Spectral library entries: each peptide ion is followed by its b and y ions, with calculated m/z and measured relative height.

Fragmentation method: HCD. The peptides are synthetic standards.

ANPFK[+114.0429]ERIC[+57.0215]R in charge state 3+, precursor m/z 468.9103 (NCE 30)
175.1190; 20 (y1)
186.0873; 80 (b2)
367.1923; 20 (y5 2+)
488.2613; 60 (y6 2+)
561.7955; 160 (y7 2+)
610.3218; 999 (y8 2+)
667.3433; 30 (y9 2+)

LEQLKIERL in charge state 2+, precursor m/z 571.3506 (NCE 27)
243.1339; 200 (b2)
371.1925; 400 (b3)
417.2456; 200 (y3)
450.2873; 500 (y7 2+)
505.8033; 300 (b8 2+)
514.8086; 999 (y8 2+)
530.3297; 400 (y4)
658.4246; 500 (y5)
771.5087; 400 (y6)
899.5673; 400 (y7)

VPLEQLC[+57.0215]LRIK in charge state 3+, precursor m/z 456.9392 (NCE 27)
147.1128; 32 (y1)
197.1284; 48 (b2)
416.2980; 32 (y3)
465.7813; 48 (y7 2+)
529.3820; 81 (y4)
530.3026; 226 (y8 2+)
567.3137; 32 (b5)
586.8446; 467 (y9 2+)
635.3710; 999 (y10 2+)
689.4127; 113 (y5)
802.4968; 64 (y6)
930.5554; 64 (y7)
1059.5979; 48 (y8)

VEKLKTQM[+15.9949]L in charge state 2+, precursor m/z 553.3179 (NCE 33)
132.1019; 50 (y1)
229.1183; 699 (b2)
279.1373; 460 (y2)
357.2133; 110 (b3)
407.1959; 80 (y3)
439.2624; 739 (y7 2+)
470.2973; 320 (b4)
487.7706; 110 (b8 2+)
503.7837; 310 (y8 2+)
508.2436; 160 (y4)
598.3923; 70 (b5)
636.3385; 589 (y5)
699.4399; 60 (b6)
749.4226; 939 (y6)
827.4985; 100 (b7)
877.5176; 999 (y7)
1006.5601; 240 (y8)

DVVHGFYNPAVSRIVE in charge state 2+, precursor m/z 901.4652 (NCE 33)
148.0604; 290 (y1)
215.1026; 250 (b2)
247.1288; 20 (y2)
314.1711; 60 (b3)
451.2299; 330 (b4)
508.2514; 280 (b5)
515.2430; 20 (b9 2+)
516.3140; 30 (y4)
550.7616; 10 (b10 2+)
603.3461; 170 (y5)
655.3198; 200 (b6)
702.4145; 60 (y6)
721.8624; 70 (b13 2+)
744.8834; 889 (y13 2+)
773.4516; 40 (y7)
778.4044; 60 (b14 2+)
794.4175; 100 (y14 2+)
818.3832; 90 (b7)
827.9387; 80 (b15 2+)
843.9517; 20 (y15 2+)
870.5043; 589 (y8)
932.4261; 130 (b8)
984.5472; 300 (y9)
1100.5160; 30 (b10)
1147.6106; 380 (y10)
1199.5844; 40 (b11)
1294.6790; 280 (y11)
1351.7004; 999 (y12)
1488.7594; 190 (y13)
1587.8278; 20 (y14)

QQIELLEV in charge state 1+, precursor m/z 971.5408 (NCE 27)
257.1244; 619 (b2)
370.2085; 555 (b3)
499.2511; 967 (b4)
602.3396; 63 (y5)
612.3351; 999 (b5)
725.4192; 650 (b6)
854.4618; 333 (b7)

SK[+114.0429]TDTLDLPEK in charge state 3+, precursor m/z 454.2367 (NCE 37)
147.1128; 200 (y1)
187.1077; 20 (y3 2+)
276.1554; 170 (y2)
330.1772; 140 (b2)
373.2082; 999 (y3)
431.2249; 70 (b3)
486.2922; 190 (y4)
546.2518; 60 (b4)
601.3192; 250 (y5)
647.2995; 130 (b5)
714.4033; 40 (y6)
815.4509; 10 (y7)
875.4105; 20 (b7)

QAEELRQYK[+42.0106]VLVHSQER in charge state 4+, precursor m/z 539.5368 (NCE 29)
175.1190; 220 (y1)
200.1030; 40 (b2)
304.1616; 30 (y2)
328.6592; 639 (y5 2+)
378.1934; 170 (y6 2+)
432.2201; 40 (y3)
434.7354; 270 (y7 2+)
484.2696; 470 (y8 2+)
519.2521; 689 (y4)
528.9584; 749 (y12 3+)
566.6530; 999 (y13 3+)
569.3224; 340 (y9 2+)
609.6672; 879 (y14 3+)
650.8541; 260 (y10 2+)
652.6815; 779 (y15 3+)
656.3110; 849 (y5)
676.3605; 340 (y16 3+)
714.8834; 100 (y11 2+)
755.3795; 430 (y6)
868.4636; 260 (y7)
967.5320; 40 (y8)
1018.4952; 130 (b8)